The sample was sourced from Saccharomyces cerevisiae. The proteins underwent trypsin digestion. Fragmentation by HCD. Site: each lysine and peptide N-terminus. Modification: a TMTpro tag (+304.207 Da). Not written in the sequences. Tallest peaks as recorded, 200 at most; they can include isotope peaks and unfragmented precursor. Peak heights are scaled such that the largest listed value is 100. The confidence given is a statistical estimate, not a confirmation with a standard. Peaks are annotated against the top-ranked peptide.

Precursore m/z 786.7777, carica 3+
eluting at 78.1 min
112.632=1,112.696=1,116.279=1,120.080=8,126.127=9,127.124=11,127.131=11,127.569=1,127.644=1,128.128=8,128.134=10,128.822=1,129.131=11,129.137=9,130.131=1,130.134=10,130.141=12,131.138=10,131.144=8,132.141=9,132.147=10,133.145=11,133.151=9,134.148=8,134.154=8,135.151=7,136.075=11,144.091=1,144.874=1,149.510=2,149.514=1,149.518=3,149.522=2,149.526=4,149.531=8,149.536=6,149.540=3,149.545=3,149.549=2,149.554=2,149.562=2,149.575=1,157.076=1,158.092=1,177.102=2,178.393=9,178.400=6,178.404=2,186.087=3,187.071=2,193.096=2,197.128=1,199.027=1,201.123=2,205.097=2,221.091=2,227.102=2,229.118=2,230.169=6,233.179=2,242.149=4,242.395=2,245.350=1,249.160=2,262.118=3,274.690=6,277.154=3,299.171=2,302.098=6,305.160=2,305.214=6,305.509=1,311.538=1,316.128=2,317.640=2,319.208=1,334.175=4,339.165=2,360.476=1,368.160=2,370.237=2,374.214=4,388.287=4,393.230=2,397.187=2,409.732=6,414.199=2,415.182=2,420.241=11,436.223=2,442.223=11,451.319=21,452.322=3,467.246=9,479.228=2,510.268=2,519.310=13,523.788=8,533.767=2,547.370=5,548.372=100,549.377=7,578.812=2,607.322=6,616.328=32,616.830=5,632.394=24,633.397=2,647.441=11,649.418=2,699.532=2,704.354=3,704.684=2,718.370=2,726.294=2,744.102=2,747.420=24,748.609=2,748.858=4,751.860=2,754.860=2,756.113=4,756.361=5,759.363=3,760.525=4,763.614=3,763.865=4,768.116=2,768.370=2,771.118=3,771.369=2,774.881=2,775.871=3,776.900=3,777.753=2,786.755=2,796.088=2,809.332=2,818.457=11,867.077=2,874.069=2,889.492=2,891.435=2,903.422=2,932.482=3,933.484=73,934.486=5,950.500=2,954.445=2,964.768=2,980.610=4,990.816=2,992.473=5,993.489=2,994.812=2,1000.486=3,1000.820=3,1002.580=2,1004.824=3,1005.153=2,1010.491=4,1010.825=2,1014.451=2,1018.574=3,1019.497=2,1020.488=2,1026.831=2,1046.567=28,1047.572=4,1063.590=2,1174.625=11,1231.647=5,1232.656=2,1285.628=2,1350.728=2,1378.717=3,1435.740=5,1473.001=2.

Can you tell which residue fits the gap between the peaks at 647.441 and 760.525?
Gap: 113.084 | Match: leucine or isoleucine (L/I) | Residue mass: 113.084

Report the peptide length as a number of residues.
16 amino acid residues.

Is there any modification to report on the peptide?
None to report.

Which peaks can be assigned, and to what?
120.08 = immonium F, 126.13 = reporter, 127.12 = reporter, 127.13 = reporter, 128.13 = reporter, 128.13 = reporter, 129.13 = reporter, 129.14 = reporter, 130.13 = reporter, 130.13 = reporter, 130.14 = reporter, 131.14 = reporter, 131.14 = reporter, 132.14 = reporter, 132.15 = reporter, 133.15 = reporter, 133.15 = reporter, 134.15 = reporter, 134.15 = reporter, 135.15 = reporter, 136.08 = immonium Y, 158.09 = int. QG-28, 177.10 = int. GF-28, 186.09 = int. QG, 187.07 = int. DA, 193.10 = int. GY-28, 197.13 = int. VP, 201.12 = int. ID-28, 205.10 = int. GF, 221.09 = int. GY, 229.12 = int. ID, 242.15 = int. LQ, 249.16 = int. YL-28, 262.12 = int. GFG, 274.69 = y2^2, 277.15 = int. YL, 299.17 = int. LQG, 302.10 = int. DAD, 305.21 = whole tag, 334.18 = int. GYL, 368.16 = int. FGY, 414.20 = int. DLQG, 415.18 = int. IDAD, 420.24 = b1, 451.32 = y1, 452.32 = y1 isotope, 519.31 = b2, 548.37 = y2, 549.38 = y2 isotope, 632.39 = b3, 633.40 = b3 isotope, 647.44 = y3, 747.42 = b4, 760.53 = y4, 818.46 = b5, 933.48 = b6, 934.49 = b6 isotope, 980.61 = y6, 1018.57 = a7, 1046.57 = b7, 1047.57 = b7 isotope, 1174.63 = b8, 1231.65 = b9, 1232.66 = b9 isotope, 1350.73 = a10, 1378.72 = b10, 1435.74 = b11

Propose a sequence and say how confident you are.
DVIDADLQGFGYLVPK - high

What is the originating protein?
Protoporphyrinogen oxidase (HEM14, P40012), residues 372 to 387.

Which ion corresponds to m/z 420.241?
That peak, m/z 420.241, is b1: the first residue (D), charge 1+.

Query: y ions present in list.
y1, y2, y3, y4 and y6.